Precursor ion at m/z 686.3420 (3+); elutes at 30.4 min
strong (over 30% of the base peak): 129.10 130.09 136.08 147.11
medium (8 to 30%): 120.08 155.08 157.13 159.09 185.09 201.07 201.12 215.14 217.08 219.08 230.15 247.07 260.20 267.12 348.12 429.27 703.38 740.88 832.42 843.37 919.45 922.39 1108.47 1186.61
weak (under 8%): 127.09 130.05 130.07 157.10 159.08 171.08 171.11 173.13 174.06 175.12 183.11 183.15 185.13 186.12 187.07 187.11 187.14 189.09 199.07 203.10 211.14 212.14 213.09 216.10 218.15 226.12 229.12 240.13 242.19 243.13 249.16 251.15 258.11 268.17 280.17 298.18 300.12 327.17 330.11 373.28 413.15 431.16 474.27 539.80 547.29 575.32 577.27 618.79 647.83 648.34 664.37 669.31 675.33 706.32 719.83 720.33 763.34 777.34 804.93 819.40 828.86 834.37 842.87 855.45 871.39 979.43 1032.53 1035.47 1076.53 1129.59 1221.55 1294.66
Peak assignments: 147.11 is y1+ +K, 260.20 is y2+ +I, 373.28 is y3+ +I, 187.14 is y3++, 539.80 is y8++, 1294.66 is y10+ +SE, 647.83 is y10++, 740.88 is y11++ +W, 804.93 is y12++ +K, 855.45 is y13++ +T, 247.07 is b2+ +MD, 348.12 is b3+ +T, 763.34 is b6+ +TKW, 979.43 is b8+ +SE, 1108.47 is b9+ +E, 842.87 is b13++, 129.10 is y1-H2O+, 130.09 is y1-NH3+, 242.19 is y2-H2O+, 330.11 is b3-H2O+, 431.16 is b4-H2O+, 219.08 is a2+, 577.27 is internal-ERYQ, 136.08 is immonium Y, 159.09 is immonium W, 648.34 is y10++ isotope, 843.37 is b13++ isotope
Putative IDs:
- MDTTKWSEERYQEIIK	very likely, 90%
Mods: none; Monoisotopic mass: 2055.9935 Da; Precursor mass error: +5.2 ppm; Cleavages seen: 10 of 15; Order taken from the database: M1-D2, S7-E8, R10-E13

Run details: Sample details: organism: Alternaria alternata; material: resting conidia. Protein cleavage by trypsin. Source instrument: Q Exactive.